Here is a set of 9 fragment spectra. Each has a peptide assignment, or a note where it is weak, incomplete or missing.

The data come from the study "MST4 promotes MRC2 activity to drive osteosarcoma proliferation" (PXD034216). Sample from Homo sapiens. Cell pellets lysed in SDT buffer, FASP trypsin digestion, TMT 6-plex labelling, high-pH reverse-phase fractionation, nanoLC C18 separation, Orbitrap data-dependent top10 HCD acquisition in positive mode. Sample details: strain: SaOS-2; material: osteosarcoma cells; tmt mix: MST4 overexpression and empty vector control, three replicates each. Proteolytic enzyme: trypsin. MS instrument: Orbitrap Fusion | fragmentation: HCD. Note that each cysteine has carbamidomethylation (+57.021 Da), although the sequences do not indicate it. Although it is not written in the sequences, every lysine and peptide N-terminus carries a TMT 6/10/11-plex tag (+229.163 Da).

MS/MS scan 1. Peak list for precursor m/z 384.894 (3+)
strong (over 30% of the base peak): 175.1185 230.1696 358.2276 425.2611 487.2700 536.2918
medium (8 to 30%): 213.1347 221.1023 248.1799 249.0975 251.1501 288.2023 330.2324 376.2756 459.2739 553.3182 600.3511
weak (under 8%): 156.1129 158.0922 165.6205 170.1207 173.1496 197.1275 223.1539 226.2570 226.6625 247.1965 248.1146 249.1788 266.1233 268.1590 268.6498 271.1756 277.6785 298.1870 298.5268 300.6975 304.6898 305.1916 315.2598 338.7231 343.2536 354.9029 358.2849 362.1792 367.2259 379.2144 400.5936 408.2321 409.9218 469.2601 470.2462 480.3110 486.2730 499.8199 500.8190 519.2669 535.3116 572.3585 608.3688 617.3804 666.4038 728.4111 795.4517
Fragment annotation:
* 175.1185 = y(1) +R
* 288.2023 = y(2) +L
* 425.2611 = y(3) +H
* 213.1347 = y(3)++
* 553.3182 = y(4) +Q
* 666.4038 = y(5) +I
* 795.4517 = y(6) +E
* 358.2276 = b(1) +Q
* 487.2700 = b(2) +E
* 600.3511 = b(3) +I
* 728.4111 = b(4) +Q
* 158.0922 = y(1)-NH3
* 271.1756 = y(2)-NH3
* 408.2321 = y(3)-NH3
* 535.3116 = y(4)-H2O
* 536.2918 = y(4)-NH3
* 268.6498 = y(4)-NH3++
* 469.2601 = b(2)-H2O
* 470.2462 = b(2)-NH3
* 330.2324 = a(1)
* 459.2739 = a(2)
* 572.3585 = a(3)
* 379.2144 = parent-NH3+++
* 223.1539 = HL-CO internal
* 251.1501 = HL internal
* 266.1233 = QH internal
* 230.1696 = tag ion
Candidates:
- QEIQHLR [leaning, 65%]
- QELQHIR [doubtful, 35%]
The I/L forms fit the peaks equally well.

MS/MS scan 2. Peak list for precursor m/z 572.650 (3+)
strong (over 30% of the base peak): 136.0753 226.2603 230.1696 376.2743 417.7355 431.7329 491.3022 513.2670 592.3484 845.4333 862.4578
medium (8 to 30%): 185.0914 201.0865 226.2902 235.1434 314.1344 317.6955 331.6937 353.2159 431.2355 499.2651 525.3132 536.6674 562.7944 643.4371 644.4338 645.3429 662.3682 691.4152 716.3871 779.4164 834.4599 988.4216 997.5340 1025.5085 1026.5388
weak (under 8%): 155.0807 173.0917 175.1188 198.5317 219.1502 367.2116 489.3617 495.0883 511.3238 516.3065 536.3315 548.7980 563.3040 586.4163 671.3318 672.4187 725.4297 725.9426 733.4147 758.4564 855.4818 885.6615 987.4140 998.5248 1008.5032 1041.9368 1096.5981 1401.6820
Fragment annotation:
* 376.2743 = y(1) +K
* 491.3022 = y(2) +D
* 592.3484 = y(3) +T
* 691.4152 = y(4) +V
* 331.6937 = b(3)++ +RFE
* 733.4147 = b(4) +A
* 367.2116 = b(4)++
* 862.4578 = b(5) +E
* 431.7329 = b(5)++
* 513.2670 = b(6)++ +Y
* 562.7944 = b(7)++ +V
* 516.3065 = b(2)-NH3
* 716.3871 = b(4)-NH3
* 845.4333 = b(5)-NH3
* 1008.5032 = b(6)-NH3
* 834.4599 = a(5)
* 173.0917 = EA-CO internal
* 201.0865 = EA internal
* 136.0753 = Imm-Y
* 230.1696 = tag ion
Candidates:
- RFEAEYVTDK [confident, 99%]
Elemental formula: C72[13C]8H124N16[15N]2O23; Calculated mass: 1714.9296 Da; Intensity explained: 60%

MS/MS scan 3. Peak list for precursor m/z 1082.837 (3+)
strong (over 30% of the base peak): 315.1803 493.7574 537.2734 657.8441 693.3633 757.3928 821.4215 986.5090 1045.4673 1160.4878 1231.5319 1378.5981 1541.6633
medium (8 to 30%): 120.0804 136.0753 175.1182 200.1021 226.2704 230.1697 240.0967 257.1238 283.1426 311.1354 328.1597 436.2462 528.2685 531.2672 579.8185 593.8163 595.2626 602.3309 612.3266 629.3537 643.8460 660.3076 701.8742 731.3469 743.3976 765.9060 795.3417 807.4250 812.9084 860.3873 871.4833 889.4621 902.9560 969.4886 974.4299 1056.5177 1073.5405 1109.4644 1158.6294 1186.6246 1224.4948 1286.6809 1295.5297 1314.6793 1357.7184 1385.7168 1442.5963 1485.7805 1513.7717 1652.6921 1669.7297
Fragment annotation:
* 175.1182 = y(1) +R
* 595.2626 = y(4) +SWM[+15.9949]
* 795.3417 = y(6) +AE
* 1109.4644 = y(9) +ANE
* 1224.4948 = y(10) +D
* 1295.5297 = y(11) +A
* 1442.5963 = y(12) +F
* 629.3537 = b(3) +RQD
* 315.1803 = b(3)++
* 871.4833 = b(5) +LE
* 436.2462 = b(5)++
* 986.5090 = b(6) +D
* 493.7574 = b(6)++
* 1073.5405 = b(7) +S
* 537.2734 = b(7)++
* 1186.6246 = b(8) +L
* 593.8163 = b(8)++
* 1314.6793 = b(9) +Q
* 657.8441 = b(9)++
* 1385.7168 = b(10) +A
* 693.3633 = b(10)++
* 1513.7717 = b(11) +Q
* 757.3928 = b(11)++
* 821.4215 = b(12)++ +Q
* 902.9560 = b(13)++ +Y
* 531.2672 = y(4)-CH4SO
* 660.3076 = y(5)-CH4SO
* 731.3469 = y(6)-CH4SO
* 860.3873 = y(7)-CH4SO
* 974.4299 = y(8)-CH4SO
* 1045.4673 = y(9)-CH4SO
* 1160.4878 = y(10)-CH4SO
* 1231.5319 = y(11)-CH4SO
* 1378.5981 = y(12)-CH4SO
* 1541.6633 = y(13)-CH4SO
* 1669.7297 = y(14)-CH4SO
* 612.3266 = b(3)-NH3
* 969.4886 = b(6)-NH3
* 1056.5177 = b(7)-NH3
* 528.2685 = b(7)-H2O++
* 812.9084 = b(12)-NH3++
* 1158.6294 = a(8)
* 1286.6809 = a(9)
* 1357.7184 = a(10)
* 1485.7805 = a(11)
* 200.1021 = QA internal
* 257.1238 = QQ internal
* 283.1426 = YF-CO internal
* 311.1354 = YF internal
* 328.1597 = QAQ internal
* 120.0804 = Imm-F
* 136.0753 = Imm-Y
* 230.1697 = tag ion
Candidates:
- RQDLEDSLQAQQYFADANEAESWM[+15.9949]R [confident, 99%]
Elemental formula: C135[13C]4H209N38[15N]O49S; Calculated mass: 3245.4887 Da; Intensity explained: 89%

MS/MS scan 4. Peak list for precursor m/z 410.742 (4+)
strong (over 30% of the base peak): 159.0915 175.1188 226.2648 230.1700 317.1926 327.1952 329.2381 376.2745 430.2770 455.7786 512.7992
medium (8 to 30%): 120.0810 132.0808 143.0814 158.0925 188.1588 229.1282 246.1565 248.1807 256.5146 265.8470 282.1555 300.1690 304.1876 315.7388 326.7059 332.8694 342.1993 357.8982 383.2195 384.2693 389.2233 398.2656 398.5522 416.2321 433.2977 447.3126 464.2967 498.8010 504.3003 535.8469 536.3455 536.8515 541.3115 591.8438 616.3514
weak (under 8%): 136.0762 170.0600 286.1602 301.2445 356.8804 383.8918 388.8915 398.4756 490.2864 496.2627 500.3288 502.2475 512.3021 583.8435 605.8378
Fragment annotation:
* 175.1188 = y(1) +R
* 246.1565 = y(2) +A
* 317.1926 = y(3) +A
* 430.2770 = y(4) +L
* 616.3514 = y(5) +W
* 398.2656 = b(3)++ +KAH
* 265.8470 = b(3)+++
* 455.7786 = b(4)++ +D
* 304.1876 = b(4)+++
* 512.7992 = b(5)++ +N
* 342.1993 = b(5)+++
* 605.8378 = b(6)++ +W
* 158.0925 = y(1)-NH3
* 229.1282 = y(2)-NH3
* 300.1690 = y(3)-NH3
* 143.0814 = AA internal
* 159.0915 = Imm-W
* 230.1700 = tag ion
Candidates:
- KAHDNWLAAR [confident, 99%]
Elemental formula: C68[13C]8H120N20[15N]2O18; Calculated mass: 1638.9360 Da; Intensity explained: 54%

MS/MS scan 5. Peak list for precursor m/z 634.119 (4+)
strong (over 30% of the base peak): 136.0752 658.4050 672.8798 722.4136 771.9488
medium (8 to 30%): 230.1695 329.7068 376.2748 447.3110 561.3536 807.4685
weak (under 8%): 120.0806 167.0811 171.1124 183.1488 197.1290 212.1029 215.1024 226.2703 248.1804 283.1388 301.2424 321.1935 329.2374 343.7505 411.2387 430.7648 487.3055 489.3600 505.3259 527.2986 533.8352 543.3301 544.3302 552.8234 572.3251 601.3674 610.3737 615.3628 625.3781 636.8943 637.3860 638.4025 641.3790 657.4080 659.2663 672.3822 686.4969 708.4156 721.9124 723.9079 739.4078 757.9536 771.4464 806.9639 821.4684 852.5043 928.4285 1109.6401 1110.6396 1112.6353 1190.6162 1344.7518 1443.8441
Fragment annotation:
* 376.2748 = y(1) +K
* 447.3110 = y(2) +A
* 561.3536 = y(3) +N
* 658.4050 = y(4) +P
* 329.7068 = y(4)++
* 821.4684 = y(5) +Y
* 411.2387 = y(5)++
* 329.2374 = b(1) +V
* 686.4969 = b(2) +K
* 343.7505 = b(2)++
* 505.3259 = b(5)++ +PPE
* 533.8352 = b(6)++ +G
* 615.3628 = b(7)++ +Y
* 1344.7518 = b(8) +D
* 672.8798 = b(8)++
* 722.4136 = b(9)++ +V
* 771.9488 = b(10)++ +V
* 807.4685 = b(11)++ +A
* 544.3302 = y(3)-NH3
* 641.3790 = y(4)-NH3
* 321.1935 = y(4)-NH3++
* 301.2424 = a(1)
* 171.1124 = VA internal
* 212.1029 = PN internal
* 215.1024 = DV internal
* 283.1388 = PNA internal
* 659.2663 = PPEGYD internal
* 136.0752 = Imm-Y
* 230.1695 = tag ion
Candidates:
- VKPPEGYDVVAVYPNAK [confident, 99%]
Elemental formula: C110[13C]12H192N23[15N]3O31; Calculated mass: 2532.4560 Da; Intensity explained: 85%

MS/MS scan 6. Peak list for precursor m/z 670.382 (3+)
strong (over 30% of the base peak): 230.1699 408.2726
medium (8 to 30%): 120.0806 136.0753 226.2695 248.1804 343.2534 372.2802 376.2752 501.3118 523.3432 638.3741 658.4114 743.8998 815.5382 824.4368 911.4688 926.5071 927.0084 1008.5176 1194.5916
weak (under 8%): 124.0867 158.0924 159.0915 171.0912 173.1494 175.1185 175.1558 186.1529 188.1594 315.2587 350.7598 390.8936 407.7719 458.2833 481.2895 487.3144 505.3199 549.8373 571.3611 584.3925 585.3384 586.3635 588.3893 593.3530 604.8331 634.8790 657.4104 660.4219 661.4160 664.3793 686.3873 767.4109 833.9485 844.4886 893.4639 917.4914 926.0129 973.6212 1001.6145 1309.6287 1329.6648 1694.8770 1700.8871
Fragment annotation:
* 376.2752 = y(1) +K
* 523.3432 = y(2) +F
* 638.3741 = y(3) +D
* 767.4109 = y(4) +E
* 824.4368 = y(5) +G
* 911.4688 = y(6) +S
* 1008.5176 = y(7) +P
* 1194.5916 = y(8) +W
* 1309.6287 = y(9) +D
* 833.9485 = y(10)++ +K
* 343.2534 = b(1) +L
* 350.7598 = b(2)++ +K
* 815.5382 = b(3) +D
* 408.2726 = b(3)++
* 1001.6145 = b(4) +W
* 501.3118 = b(4)++
* 549.8373 = b(5)++ +P
* 593.3530 = b(6)++ +S
* 686.3873 = b(8)++ +GE
* 743.8998 = b(9)++ +D
* 893.4639 = y(6)-H2O
* 315.2587 = a(1)
* 973.6212 = a(4)
* 664.3793 = parent-H2O+++
* 120.0806 = Imm-F
* 159.0915 = Imm-W
* 230.1699 = tag ion
Candidates:
- LKDWPSGEDFK [confident, 99%]
Elemental formula: C85[13C]12H148N17[15N]3O25; Calculated mass: 2008.1238 Da; Intensity explained: 65%

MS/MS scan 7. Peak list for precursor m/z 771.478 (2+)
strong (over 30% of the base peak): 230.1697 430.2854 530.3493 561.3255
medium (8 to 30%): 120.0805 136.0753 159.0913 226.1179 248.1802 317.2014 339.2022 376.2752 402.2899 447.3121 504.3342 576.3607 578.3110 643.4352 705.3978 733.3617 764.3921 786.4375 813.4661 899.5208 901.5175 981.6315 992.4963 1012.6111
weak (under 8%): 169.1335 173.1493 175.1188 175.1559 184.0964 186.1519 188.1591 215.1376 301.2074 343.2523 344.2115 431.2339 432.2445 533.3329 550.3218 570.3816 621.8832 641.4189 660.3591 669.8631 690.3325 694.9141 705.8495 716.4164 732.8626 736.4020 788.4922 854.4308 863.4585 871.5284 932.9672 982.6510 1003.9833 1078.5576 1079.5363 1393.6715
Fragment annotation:
* 376.2752 = y(1) +K
* 530.3493 = y(3) +PG
* 643.4352 = y(4) +I
* 981.6315 = y(7) +PQI
* 317.2014 = b(1) +S
* 430.2854 = b(2) +L
* 561.3255 = b(3) +M
* 786.4375 = b(5) +PQ
* 899.5208 = b(6) +I
* 1012.6111 = b(7) +I
* 402.2899 = a(2)
* 533.3329 = a(3)
* 871.5284 = a(6)
* 339.2022 = PQI internal
* 230.1697 = tag ion
Candidates:
- SLMPQIIPGK [confident, 99%]
Elemental formula: C65[13C]8H126N14[15N]2O17S; Calculated mass: 1540.9417 Da; Intensity explained: 50%

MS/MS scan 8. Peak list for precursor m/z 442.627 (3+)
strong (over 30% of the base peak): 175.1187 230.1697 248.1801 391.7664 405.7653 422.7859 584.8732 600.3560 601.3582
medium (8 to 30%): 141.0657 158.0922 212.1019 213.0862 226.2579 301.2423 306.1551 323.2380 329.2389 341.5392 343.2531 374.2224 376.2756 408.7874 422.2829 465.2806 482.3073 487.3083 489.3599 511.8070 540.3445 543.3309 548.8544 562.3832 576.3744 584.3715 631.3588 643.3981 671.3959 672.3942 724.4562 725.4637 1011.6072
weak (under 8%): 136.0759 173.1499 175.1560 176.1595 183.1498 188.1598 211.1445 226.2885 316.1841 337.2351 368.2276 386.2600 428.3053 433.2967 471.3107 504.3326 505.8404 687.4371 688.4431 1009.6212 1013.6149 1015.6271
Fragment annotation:
* 175.1187 = y(1) +R
* 482.3073 = y(4) +PPL
* 374.2224 = b(2) +SG
* 487.3083 = b(3) +L
* 422.7859 = b(4)++ +K
* 471.3107 = b(5)++ +P
* 576.3744 = b(7)++ +PL
* 158.0922 = y(1)-NH3
* 368.2276 = y(3)-NH3
* 465.2806 = y(4)-NH3
* 230.1697 = tag ion
Candidates:
- SGLKPPLR [fairly confident, 95%]
Elemental formula: C55[13C]8H110N14[15N]2O14; Calculated mass: 1324.8597 Da; Intensity explained: 30%

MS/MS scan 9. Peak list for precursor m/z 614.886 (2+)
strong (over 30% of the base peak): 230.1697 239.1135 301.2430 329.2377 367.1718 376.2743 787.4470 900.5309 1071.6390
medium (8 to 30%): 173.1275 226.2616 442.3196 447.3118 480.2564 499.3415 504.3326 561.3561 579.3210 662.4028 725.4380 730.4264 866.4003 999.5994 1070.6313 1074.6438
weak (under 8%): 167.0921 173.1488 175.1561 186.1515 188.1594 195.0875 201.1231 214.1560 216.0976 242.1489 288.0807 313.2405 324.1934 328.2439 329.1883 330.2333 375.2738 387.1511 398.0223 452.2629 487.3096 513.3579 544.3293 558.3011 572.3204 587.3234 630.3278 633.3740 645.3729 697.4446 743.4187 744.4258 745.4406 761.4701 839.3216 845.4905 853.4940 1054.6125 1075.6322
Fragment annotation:
* 376.2743 = y(1) +K
* 504.3326 = y(2) +Q
* 633.3740 = y(3) +E
* 730.4264 = y(4) +P
* 787.4470 = y(5) +G
* 900.5309 = y(6) +L
* 329.2377 = b(1) +V
* 442.3196 = b(2) +L
* 499.3415 = b(3) +G
* 725.4380 = b(5) +PE
* 853.4940 = b(6) +Q
* 487.3096 = y(2)-NH3
* 301.2430 = a(1)
* 697.4446 = a(5)
* 230.1697 = tag ion
Candidates:
- VLGPEQK [confident, 99%]
Elemental formula: C50[13C]8H99N11[15N]2O15; Calculated mass: 1227.7593 Da; Intensity explained: 49%